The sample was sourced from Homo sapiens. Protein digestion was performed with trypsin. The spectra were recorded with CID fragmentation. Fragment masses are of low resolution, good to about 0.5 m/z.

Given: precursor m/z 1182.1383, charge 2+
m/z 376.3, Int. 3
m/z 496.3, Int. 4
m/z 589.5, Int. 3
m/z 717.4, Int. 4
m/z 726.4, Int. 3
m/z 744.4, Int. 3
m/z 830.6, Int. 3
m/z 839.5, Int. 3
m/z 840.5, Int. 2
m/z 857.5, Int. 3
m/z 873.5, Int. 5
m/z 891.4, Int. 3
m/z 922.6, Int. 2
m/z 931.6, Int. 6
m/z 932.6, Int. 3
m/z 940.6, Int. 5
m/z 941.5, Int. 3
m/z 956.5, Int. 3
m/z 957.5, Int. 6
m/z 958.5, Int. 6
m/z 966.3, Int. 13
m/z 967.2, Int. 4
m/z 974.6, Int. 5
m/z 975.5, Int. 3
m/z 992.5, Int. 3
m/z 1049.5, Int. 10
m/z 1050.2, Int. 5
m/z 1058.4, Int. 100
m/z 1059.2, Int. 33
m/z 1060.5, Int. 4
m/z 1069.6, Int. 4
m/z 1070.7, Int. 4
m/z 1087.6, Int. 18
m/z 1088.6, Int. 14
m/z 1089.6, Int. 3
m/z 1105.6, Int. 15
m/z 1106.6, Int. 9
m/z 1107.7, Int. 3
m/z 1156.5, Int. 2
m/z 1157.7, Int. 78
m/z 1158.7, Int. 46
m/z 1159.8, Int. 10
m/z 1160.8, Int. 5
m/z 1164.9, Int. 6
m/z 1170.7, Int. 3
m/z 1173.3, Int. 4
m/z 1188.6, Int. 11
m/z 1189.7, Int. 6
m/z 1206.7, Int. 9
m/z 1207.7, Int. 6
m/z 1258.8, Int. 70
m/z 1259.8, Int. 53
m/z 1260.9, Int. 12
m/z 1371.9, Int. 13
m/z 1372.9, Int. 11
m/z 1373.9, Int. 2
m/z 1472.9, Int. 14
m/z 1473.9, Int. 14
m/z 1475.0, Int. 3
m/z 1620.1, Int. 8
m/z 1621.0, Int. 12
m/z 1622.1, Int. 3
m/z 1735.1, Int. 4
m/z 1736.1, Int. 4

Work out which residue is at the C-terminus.
The residue is lysine (K).

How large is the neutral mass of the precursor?
2362.262 Da, obtained as 2 × (m/z − 1.00728).

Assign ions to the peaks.
y1 376.3
y3 589.5
y4 717.4
y5 830.6
y6 931.6
y7 1060.5
y8 1157.7
y9 1258.8
y10 1371.9
y11 1472.9
y12 1620.1
y13 1735.1
y15^2+ 966.3
y17^2+ 1058.4
b7 744.4
b8 891.4
b9 992.5
b10 1105.6
b11 1206.7
b7-H2O 726.4
b8-H2O 873.5
b9-H2O 974.6
b10-H2O 1087.6
b11-H2O 1188.6
p-H2O^2+ 1173.3
y6 M+1 932.6
b10-H2O M+1 1088.6
b10 M+1 1106.6
y8 M+1 1158.7
b11-H2O M+1 1189.7
b11 M+1 1207.7
y9 M+1 1259.8
y10 M+1 1372.9
y11 M+1 1473.9
y13 M+1 1736.1

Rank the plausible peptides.
FTPSPVDFTITPETLQNVK[TMT6plex]
P(correct): 99%

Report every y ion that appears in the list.
y1, y3, y4, y5, y6, y7, y8, y9, y10, y11, y12, y13, y15 and y17.

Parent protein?
Vacuolar protein sorting-associated protein 26C (VPS26C, O14972), residues 150 to 168.

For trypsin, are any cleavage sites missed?
No site was missed.